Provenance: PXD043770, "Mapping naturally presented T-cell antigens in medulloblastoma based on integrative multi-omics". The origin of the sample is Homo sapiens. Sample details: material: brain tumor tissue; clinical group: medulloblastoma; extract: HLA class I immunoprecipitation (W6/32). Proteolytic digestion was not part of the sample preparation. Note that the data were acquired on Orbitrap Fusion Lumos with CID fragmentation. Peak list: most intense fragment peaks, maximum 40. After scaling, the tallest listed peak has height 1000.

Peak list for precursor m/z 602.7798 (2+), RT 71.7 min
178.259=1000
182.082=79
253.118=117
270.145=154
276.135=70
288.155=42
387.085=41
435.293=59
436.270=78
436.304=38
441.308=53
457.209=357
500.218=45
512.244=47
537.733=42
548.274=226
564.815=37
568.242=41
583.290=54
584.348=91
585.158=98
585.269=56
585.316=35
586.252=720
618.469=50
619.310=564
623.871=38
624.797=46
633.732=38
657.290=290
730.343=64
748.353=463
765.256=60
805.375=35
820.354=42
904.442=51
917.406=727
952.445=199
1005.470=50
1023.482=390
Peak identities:
182.082	y1
253.118	y2
457.209	y4
586.252	y5
657.290	y6
820.354	y7
917.406	y8
288.155	b3
548.274	b5
619.310	b6
748.353	b7
805.375	b8
952.445	b9
1023.482	b10
568.242	y5-H2O
270.145	b3-H2O
730.343	b7-H2O
1005.470	b10-H2O
276.135	int(GFA)
Best candidate: SSLPYAEGFAY (99%)
Calculated monoisotopic mass: 1203.5448 Da; Precursor mass error: +0.2 ppm; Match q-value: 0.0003; Protein: ETS translocation variant 5 (ETV5, P41161); Protein positions: 500-510; Organism: Homo sapiens; Order not shown by the fragments: S1-L3